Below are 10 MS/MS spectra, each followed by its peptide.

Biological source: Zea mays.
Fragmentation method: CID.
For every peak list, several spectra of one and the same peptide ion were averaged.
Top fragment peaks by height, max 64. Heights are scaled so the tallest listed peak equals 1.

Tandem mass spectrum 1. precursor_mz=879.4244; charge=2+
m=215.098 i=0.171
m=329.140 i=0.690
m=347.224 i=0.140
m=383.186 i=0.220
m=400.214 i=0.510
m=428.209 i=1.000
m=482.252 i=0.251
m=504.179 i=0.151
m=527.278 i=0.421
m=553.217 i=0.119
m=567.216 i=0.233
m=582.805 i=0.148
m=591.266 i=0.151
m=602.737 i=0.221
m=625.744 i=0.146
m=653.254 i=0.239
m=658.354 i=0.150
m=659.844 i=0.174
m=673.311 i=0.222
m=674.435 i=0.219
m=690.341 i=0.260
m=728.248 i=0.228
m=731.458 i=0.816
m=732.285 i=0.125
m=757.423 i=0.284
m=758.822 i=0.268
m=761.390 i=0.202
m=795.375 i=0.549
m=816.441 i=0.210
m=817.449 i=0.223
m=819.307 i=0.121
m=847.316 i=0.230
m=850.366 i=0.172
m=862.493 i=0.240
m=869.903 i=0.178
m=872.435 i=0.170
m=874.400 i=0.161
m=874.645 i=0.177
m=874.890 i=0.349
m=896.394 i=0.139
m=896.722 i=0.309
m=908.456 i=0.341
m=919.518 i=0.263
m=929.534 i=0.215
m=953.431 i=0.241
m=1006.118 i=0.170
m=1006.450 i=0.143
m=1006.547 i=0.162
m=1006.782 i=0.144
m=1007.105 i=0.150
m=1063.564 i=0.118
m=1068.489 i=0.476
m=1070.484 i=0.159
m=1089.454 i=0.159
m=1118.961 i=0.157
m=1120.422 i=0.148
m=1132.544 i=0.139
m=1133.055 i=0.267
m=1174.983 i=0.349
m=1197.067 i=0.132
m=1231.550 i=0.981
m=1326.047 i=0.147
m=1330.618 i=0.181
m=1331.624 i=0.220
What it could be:
  VDNVVYC(+57.02)LGDDVYVK, confident
Theoretical neutral mass: 1756.8342 Da
Backbone bonds with an ion: 7 of 14
Ions assigned: 215.098 = b2, 329.140 = b3, 400.214 = a4, 428.209 = b4, 527.278 = b5, 673.311 = b6-NH3, 690.341 = b6, 795.375 = y7, 850.366 = b7, 908.456 = y8, 1068.489 = y9, 1231.550 = y10, 1330.618 = y11, 1331.624 = y11 iso1

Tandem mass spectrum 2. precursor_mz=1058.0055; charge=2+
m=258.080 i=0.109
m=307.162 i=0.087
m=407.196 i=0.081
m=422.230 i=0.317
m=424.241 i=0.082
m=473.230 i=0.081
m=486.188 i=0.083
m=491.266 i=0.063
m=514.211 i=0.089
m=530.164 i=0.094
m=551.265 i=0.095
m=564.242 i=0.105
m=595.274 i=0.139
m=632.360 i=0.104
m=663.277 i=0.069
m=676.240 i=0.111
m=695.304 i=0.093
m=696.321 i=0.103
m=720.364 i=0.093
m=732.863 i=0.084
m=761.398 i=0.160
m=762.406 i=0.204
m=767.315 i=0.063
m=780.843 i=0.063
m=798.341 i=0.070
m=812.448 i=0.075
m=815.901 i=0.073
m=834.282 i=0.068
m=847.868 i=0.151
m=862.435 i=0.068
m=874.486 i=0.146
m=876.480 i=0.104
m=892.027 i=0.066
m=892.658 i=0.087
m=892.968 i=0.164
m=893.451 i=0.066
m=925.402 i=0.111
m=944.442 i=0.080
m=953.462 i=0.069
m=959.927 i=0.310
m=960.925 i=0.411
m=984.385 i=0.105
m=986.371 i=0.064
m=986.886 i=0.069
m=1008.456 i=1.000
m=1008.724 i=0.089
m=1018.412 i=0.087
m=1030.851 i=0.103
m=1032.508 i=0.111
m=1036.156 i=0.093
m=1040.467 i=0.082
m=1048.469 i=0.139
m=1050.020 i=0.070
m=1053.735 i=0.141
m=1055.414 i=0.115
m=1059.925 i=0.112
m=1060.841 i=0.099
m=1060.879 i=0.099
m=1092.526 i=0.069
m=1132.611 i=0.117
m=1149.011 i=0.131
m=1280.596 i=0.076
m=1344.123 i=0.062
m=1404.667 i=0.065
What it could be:
  VPPQPIEIWAC(+57.02)EGSPFC(+57.02)K, confident
Theoretical neutral mass: 2113.9965 Da
Backbone bonds with an ion: 10 of 17
Ions assigned: 422.230 = b4, 551.265 = y4, 632.360 = b6, 695.304 = y6, 761.398 = b7, 874.486 = b8, 959.927 = y16^2, 984.385 = y8, 1008.456 = y17^2, 1055.414 = y9

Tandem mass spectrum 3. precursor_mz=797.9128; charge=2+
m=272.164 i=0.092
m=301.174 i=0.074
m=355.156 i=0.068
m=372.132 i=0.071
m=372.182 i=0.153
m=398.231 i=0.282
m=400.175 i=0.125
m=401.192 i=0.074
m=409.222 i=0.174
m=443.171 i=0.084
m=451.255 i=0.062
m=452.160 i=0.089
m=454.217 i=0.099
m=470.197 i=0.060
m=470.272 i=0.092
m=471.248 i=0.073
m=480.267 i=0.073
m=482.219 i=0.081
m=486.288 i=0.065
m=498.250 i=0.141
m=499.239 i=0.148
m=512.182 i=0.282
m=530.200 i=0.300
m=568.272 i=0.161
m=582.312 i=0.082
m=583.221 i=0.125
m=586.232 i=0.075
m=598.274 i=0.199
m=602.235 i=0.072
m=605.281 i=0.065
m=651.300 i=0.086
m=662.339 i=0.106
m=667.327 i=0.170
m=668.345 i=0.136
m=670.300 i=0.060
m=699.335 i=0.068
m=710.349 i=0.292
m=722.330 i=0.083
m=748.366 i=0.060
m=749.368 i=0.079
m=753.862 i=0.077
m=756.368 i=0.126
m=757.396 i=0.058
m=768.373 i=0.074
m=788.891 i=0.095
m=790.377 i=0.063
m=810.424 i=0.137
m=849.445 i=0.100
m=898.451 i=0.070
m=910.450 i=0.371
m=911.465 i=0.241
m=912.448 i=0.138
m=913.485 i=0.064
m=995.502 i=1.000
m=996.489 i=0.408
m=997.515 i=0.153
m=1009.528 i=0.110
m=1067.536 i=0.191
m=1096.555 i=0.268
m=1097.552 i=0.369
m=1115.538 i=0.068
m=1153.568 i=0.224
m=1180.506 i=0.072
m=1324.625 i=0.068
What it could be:
  VGDQVSVTVETAHPR, confident
Theoretical neutral mass: 1593.8111 Da
Backbone bonds with an ion: 9 of 14
Ions assigned: 272.164 = y2, 372.182 = a4, 400.175 = b4, 401.192 = int VETA, 409.222 = y3, 471.248 = a5, 480.267 = y4, 482.219 = b5-NH3, 499.239 = b5, 568.272 = b6-H2O, 662.339 = b13^2, 667.327 = b7-H2O, 710.349 = y6, 748.366 = y14^2, 768.373 = b8-H2O, 788.891 = parent-H2O^2, 910.450 = y8, 911.465 = y8 iso1, 996.489 = b10-H2O, 1009.528 = y9, 1096.555 = y10, 1097.552 = b11-H2O, 1115.538 = b11

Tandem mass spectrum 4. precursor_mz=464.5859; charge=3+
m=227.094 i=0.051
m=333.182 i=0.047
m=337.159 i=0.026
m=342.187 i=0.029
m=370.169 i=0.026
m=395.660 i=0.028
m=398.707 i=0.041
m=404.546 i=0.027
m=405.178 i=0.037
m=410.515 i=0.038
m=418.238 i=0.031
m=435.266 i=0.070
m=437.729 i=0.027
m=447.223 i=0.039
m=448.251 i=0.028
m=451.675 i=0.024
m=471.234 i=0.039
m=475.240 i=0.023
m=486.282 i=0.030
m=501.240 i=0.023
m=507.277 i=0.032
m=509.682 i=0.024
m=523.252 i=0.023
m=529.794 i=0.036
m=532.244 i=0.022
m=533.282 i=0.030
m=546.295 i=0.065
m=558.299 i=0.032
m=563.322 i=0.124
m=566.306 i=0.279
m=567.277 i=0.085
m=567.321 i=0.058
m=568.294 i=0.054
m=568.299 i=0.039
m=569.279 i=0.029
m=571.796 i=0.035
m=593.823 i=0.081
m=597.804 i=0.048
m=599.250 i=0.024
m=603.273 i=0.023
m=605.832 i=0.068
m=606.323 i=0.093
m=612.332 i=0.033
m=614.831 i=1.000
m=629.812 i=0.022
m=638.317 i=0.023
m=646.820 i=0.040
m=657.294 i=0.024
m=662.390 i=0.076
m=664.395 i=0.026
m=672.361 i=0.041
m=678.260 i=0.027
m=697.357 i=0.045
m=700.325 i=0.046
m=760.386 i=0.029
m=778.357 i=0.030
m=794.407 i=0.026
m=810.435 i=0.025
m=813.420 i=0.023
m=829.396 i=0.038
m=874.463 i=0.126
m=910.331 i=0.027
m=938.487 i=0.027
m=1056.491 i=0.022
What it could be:
  YPTRPDVQIFR, confident
Theoretical neutral mass: 1390.7357 Da
Backbone bonds with an ion: 6 of 10
Ions assigned: 418.238 = y3-NH3, 435.266 = y3, 437.729 = y7^2, 501.240 = b4-NH3, 507.277 = y8-NH3^2, 546.295 = y4-NH3, 563.322 = y4, 566.306 = y9^2, 567.277 = int PTRPD, 605.832 = y10-H2O^2, 606.323 = y10-NH3^2, 614.831 = y10^2, 662.390 = y5, 760.386 = y6-NH3, 829.396 = b7, 874.463 = y7

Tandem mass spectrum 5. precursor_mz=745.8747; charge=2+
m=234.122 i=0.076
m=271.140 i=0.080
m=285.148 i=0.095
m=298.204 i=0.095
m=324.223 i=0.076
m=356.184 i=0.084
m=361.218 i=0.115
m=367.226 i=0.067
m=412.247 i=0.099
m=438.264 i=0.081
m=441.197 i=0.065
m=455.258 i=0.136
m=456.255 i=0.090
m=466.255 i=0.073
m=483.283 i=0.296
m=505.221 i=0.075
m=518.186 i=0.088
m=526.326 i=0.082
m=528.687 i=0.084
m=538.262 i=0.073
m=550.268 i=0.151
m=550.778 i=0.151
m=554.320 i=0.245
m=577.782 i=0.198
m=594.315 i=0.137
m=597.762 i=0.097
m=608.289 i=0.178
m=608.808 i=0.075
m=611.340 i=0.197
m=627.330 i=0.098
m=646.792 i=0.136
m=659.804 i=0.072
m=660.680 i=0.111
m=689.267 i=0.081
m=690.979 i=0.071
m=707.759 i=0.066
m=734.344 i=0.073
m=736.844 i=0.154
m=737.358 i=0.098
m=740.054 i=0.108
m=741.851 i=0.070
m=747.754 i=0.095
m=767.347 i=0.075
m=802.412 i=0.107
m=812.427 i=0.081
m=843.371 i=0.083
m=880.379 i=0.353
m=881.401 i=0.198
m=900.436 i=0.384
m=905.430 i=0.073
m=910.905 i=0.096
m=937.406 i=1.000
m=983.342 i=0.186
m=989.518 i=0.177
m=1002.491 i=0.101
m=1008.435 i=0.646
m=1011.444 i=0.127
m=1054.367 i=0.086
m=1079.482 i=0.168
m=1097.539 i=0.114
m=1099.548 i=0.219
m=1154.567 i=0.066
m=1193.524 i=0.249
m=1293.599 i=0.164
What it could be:
  VVVNAAGPFC(+57.02)DSVR, confident
Theoretical neutral mass: 1489.7347 Da
Backbone bonds with an ion: 7 of 13
Ions assigned: 285.148 = int VNA, 298.204 = b3, 356.184 = int VNAA, 361.218 = y3, 412.247 = b4, 466.255 = b5-NH3, 483.283 = b5, 526.326 = a6, 554.320 = b6, 594.315 = b7-NH3, 611.340 = b7, 646.792 = y12^2, 736.844 = parent-H2O^2, 737.358 = parent-NH3^2, 880.379 = y7, 937.406 = y8, 1008.435 = y9, 1079.482 = y10, 1193.524 = y11

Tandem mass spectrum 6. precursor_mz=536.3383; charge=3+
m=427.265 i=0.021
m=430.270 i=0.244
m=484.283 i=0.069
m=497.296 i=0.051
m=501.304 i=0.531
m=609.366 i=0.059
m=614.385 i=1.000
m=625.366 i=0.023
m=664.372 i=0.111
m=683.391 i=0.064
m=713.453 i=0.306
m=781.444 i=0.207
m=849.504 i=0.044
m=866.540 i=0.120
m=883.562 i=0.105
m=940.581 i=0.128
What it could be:
  VLVAGGGIGGLVLALAAR, fairly confident
Theoretical neutral mass: 1605.9930 Da
Backbone bonds with an ion: 8 of 17
Ions assigned: 430.270 = y4, 484.283 = y5-NH3, 497.296 = b6, 501.304 = y5, 614.385 = y6, 713.453 = y7, 781.444 = b10, 866.540 = y9-NH3, 883.562 = y9, 940.581 = y10

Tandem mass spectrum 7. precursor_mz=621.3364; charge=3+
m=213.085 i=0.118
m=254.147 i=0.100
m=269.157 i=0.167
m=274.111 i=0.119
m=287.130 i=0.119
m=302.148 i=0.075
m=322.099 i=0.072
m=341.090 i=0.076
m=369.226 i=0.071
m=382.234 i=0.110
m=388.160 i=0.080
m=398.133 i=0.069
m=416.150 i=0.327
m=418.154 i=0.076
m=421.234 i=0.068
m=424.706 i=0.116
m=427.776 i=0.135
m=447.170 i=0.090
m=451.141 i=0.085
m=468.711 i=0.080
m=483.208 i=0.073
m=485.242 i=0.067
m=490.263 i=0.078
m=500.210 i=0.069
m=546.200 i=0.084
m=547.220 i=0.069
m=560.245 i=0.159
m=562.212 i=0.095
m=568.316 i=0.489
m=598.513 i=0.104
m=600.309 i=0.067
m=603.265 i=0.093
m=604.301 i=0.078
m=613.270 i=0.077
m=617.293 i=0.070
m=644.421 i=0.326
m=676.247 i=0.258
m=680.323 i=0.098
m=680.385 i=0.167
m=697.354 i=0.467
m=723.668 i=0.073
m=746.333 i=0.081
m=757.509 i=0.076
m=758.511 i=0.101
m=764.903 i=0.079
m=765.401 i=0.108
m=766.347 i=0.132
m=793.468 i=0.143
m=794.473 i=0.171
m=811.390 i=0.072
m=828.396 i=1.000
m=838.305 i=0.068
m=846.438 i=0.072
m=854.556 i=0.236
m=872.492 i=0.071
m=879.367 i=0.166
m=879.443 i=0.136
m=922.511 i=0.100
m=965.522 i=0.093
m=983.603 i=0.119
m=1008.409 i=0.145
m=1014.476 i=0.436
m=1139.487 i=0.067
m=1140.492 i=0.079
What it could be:
  VAYPDGFEEPIIASILK, fairly confident
Theoretical neutral mass: 1860.9873 Da
Backbone bonds with an ion: 7 of 16
Ions assigned: 427.776 = y8^2, 603.265 = b6, 644.421 = y6, 757.509 = y7, 764.903 = y14^2, 765.401 = y14^2 iso1, 846.438 = y15^2, 854.556 = y8, 879.367 = b8, 983.603 = y9, 1008.409 = b9

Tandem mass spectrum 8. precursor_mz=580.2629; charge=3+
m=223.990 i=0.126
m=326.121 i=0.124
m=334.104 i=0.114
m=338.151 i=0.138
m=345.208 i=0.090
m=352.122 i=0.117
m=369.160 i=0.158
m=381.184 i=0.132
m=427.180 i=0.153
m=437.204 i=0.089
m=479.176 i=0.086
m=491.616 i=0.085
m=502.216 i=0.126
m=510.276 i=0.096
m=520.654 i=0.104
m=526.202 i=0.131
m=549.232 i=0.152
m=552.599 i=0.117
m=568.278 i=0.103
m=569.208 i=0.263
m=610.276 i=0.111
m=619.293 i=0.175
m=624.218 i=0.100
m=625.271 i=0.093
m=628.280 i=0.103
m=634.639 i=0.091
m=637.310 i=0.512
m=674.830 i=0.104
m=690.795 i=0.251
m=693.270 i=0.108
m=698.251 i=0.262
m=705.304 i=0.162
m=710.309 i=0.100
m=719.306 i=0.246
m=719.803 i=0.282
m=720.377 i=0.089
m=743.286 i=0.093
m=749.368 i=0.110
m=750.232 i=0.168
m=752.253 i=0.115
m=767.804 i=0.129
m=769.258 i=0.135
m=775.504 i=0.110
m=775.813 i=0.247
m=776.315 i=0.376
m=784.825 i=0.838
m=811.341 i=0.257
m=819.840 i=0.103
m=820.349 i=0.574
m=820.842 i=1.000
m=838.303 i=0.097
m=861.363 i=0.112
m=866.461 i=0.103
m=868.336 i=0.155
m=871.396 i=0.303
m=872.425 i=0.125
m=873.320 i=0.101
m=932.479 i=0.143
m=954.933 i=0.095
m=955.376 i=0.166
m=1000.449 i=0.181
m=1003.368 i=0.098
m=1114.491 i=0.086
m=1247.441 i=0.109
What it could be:
  VAMGHENESFEDFVK, confident
Theoretical neutral mass: 1737.7668 Da
Backbone bonds with an ion: 9 of 14
Ions assigned: 326.121 = int MGH, 479.176 = int SFED, 549.232 = y9-NH3^2, 619.293 = y5-H2O, 625.271 = b6, 637.310 = y5, 690.795 = y11^2, 710.309 = y12-H2O^2, 719.306 = y12^2, 719.803 = y12^2 iso1, 775.813 = y13-H2O^2, 776.315 = y13-NH3^2, 784.825 = y13^2, 811.341 = y14-H2O^2, 820.349 = y14^2, 820.842 = y14^2 iso1, 868.336 = b8, 871.396 = y7, 955.376 = b9, 1000.449 = y8, 1114.491 = y9

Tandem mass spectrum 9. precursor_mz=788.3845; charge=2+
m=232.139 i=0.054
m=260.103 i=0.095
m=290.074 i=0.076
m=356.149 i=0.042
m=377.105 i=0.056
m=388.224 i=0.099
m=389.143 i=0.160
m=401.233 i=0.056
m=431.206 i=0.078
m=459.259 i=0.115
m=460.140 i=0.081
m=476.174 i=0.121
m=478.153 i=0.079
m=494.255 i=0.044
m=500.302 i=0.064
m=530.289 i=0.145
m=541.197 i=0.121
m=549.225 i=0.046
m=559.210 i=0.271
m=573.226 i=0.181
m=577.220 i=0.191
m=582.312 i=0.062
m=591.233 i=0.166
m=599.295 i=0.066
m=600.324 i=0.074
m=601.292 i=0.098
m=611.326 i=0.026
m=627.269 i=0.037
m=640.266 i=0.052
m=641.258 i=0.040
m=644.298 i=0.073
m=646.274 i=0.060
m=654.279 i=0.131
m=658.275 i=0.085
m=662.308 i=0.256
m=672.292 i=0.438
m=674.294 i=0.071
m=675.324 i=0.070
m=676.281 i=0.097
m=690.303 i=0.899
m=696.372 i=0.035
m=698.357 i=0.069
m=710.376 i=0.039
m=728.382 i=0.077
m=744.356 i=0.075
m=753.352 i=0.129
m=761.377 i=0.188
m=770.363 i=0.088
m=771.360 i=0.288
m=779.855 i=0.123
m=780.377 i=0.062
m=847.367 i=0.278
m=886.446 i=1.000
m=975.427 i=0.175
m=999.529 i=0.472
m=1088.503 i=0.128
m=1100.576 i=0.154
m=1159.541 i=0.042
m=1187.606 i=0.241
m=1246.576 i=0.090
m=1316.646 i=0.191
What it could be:
  VC(+57.02)ESTLVPC(+57.02)AAGVGR, confident
Theoretical neutral mass: 1574.7545 Da
Backbone bonds with an ion: 8 of 14
Ions assigned: 232.139 = y2, 260.103 = b2, 290.074 = int C(+57.02)E, 377.105 = int C(+57.02)ES, 388.224 = y4, 389.143 = b3, 401.233 = int STLV, 431.206 = int ESTL, 459.259 = y5, 476.174 = b4, 478.153 = int C(+57.02)EST, 549.225 = a5, 559.210 = b5-H2O, 577.220 = b5, 662.308 = a6, 672.292 = b6-H2O, 690.303 = b6, 771.360 = b7-H2O, 779.855 = parent-NH3^2, 999.529 = y10, 1100.576 = y11, 1187.606 = y12, 1316.646 = y13

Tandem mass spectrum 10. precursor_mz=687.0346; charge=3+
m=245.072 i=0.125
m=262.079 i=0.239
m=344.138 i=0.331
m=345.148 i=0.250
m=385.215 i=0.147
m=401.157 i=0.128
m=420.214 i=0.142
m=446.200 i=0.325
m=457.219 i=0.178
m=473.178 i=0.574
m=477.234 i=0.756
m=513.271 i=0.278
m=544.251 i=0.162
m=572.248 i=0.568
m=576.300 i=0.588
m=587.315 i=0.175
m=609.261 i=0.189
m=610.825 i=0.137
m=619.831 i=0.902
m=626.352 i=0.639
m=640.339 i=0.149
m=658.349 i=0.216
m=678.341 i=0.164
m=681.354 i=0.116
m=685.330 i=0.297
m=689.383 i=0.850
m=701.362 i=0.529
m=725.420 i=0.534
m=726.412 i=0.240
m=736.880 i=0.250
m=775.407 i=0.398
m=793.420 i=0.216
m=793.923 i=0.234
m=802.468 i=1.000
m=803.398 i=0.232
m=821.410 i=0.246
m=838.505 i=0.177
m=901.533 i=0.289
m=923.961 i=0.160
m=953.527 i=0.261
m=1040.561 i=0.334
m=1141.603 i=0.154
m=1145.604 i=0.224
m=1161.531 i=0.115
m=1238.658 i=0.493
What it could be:
  VLTC(+57.02)IAYPTSDLVIQTHK, confident
Theoretical neutral mass: 2058.0820 Da
Backbone bonds with an ion: 13 of 17
Ions assigned: 262.079 = int TC(+57.02), 385.215 = y3, 401.157 = int PTSD, 446.200 = int TC(+57.02)IA, 513.271 = y4, 587.315 = b5, 610.825 = y11-H2O^2, 619.831 = y11^2, 626.352 = y5, 640.339 = b6-H2O, 658.349 = b6, 681.354 = parent-NH3^3, 701.362 = y12^2, 725.420 = y6, 726.412 = y6 iso1, 736.880 = y13^2, 793.420 = y14^2, 793.923 = y14^2 iso1, 803.398 = b7-H2O, 821.410 = b7, 838.505 = y7, 923.961 = y16^2, 953.527 = y8, 1040.561 = y9, 1141.603 = y10, 1238.658 = y11